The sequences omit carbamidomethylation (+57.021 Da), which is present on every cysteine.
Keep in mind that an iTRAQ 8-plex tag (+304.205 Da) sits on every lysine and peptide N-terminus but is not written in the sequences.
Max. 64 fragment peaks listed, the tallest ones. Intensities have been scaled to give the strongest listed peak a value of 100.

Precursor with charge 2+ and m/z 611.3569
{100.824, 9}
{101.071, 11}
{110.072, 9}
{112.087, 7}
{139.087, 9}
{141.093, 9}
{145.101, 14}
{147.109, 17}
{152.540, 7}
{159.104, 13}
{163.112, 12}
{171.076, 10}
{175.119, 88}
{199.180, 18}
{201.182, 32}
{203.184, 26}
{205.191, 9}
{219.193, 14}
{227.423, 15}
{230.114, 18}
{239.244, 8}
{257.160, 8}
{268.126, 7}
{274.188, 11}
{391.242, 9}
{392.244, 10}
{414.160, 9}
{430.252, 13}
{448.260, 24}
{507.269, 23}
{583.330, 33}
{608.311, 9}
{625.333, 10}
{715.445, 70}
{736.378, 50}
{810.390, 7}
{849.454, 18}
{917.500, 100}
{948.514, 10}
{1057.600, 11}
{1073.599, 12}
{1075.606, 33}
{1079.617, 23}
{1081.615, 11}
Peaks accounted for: 175.119 = y1, 274.188 = y2, 715.445 = y6, 392.244 = b1, 507.269 = b2, 736.378 = b4, 849.454 = b5, 257.160 = y2-NH3, 101.071 = immonium Q, 112.087 = immonium R-NH3
Candidates, best first:
#1 SDTQLVVR (secure, 99%)
Molecular formula: C45[13C]7H92N15[15N]O17; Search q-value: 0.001; Precursor neutral mass: 1220.699 Da

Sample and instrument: organism=Capra hircus. Experimental condition: strain: Anhui white goat; material: ovary; itraq mix: prepubertal and pubertal ovaries. Cleavage enzyme: trypsin. Instrument | Q Exactive HF.